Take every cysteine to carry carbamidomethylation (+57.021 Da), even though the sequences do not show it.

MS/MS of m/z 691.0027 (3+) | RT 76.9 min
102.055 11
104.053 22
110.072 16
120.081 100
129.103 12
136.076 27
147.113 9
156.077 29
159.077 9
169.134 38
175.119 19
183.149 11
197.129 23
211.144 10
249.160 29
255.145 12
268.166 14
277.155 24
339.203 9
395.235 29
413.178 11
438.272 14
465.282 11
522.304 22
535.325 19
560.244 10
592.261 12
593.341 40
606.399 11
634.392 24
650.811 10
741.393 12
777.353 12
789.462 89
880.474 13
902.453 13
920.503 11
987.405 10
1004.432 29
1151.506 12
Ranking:
* IYAEDPSNNFMPVAGPLVH (prob. 0.99)
Modifications: none; Chemical formula: C94H139N23O28S; Theoretical neutral mass: 2069.9881 Da; Intensity explained: 81%; Bonds covered: 10 of 18; Source protein: Methylcrotonoyl-CoA carboxylase subunit alpha, mitochondrial (MCCC1, Q96RQ3); Position in protein: 386-404; Organism: Homo sapiens; Order not shown by the fragments: I1-Y2, A3-D5, P6-N9, P12-V13, P16-L17
Assignments:
- Imm-E, 102.06
- Imm-M, 104.05
- Imm-H, 110.07
- Imm-F, 120.08
- Imm-Y, 136.08
- y1, 156.08
- int PV-CO, 169.13
- int PL-CO, 183.15
- int PV, 197.13
- int PL, 211.14
- a2, 249.16
- y2, 255.15
- int PVA, 268.17
- b2, 277.16
- int AGPL, 339.20
- y8 2+, 395.24
- int PSNN, 413.18
- y4, 465.28
- y5, 522.30
- int PVAGPL, 535.33
- int PSNNF, 560.24
- b5, 592.26
- y6, 593.34
- y8, 789.46
- y9, 920.50
- b9-NH3, 987.41
- b9, 1004.43
- b10, 1151.51

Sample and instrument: organism=Homo sapiens. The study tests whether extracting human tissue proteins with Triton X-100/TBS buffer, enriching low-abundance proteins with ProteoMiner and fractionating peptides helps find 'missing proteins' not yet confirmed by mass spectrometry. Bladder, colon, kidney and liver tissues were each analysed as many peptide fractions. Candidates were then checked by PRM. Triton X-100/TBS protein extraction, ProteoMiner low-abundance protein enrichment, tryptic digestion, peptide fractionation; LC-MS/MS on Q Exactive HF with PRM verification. Sample details: material: kidney tissue; method: LC-MS/MS, Q Exactive HF. Precursor fragmentation: HCD.